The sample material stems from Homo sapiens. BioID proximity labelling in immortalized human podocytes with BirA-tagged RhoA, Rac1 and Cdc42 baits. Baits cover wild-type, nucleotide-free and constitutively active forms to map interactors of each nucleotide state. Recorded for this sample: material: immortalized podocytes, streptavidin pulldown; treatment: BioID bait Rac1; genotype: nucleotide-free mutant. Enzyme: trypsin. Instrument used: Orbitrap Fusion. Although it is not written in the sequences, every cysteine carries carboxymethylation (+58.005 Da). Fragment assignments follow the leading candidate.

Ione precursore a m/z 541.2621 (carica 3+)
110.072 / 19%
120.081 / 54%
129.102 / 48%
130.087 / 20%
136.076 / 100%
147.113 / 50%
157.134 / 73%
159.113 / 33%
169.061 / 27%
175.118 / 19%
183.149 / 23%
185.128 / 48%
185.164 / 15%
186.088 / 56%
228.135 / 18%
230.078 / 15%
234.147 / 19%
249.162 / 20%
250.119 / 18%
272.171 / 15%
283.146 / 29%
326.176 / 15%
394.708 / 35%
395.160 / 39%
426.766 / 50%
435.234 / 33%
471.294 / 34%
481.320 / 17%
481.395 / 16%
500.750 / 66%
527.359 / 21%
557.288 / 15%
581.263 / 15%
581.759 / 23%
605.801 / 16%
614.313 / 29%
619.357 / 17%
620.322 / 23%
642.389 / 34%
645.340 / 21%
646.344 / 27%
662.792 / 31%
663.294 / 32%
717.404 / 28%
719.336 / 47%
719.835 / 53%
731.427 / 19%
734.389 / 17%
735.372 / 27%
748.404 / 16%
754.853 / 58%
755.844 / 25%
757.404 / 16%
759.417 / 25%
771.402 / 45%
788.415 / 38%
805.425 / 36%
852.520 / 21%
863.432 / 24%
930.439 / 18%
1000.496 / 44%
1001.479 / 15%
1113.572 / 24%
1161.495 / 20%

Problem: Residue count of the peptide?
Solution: 13 amino acid residues.

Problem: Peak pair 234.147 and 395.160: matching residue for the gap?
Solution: Gap: 161.013 | Match: cysteine (C) with carboxymethylation | Residue mass: 161.015

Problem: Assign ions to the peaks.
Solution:
147.113,y1 +K
234.147,y2 +S
395.160,y3 +C
735.372,y6 +LNI
863.432,y7 +Q
1161.495,y9 +CH
581.263,y9^2
662.792,y10^2 +Y
719.336,y11^2 +L
754.853,y12^2 +A
185.128,b2 +IA
1000.496,b8
500.750,b8^2
614.313,b10^2 +NI
129.102,y1-H2O
130.087,y1-NH3
605.801,b10-NH3^2
157.134,a2
110.072,immonium H
136.076,immonium Y
663.294,y10^2 M+1
719.835,y11^2 M+1

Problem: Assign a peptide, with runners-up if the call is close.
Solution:
1) IALYCHQLNICSK, probability 99%

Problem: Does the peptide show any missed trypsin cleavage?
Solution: Zero missed sites.

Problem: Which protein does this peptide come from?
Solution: Catenin alpha-1 (CTNNA1, P35221), residues 783 to 795 (shared; other genes: 1).

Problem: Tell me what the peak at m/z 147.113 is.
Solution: m/z 147.113: y1, the last residue (K), charge 1+.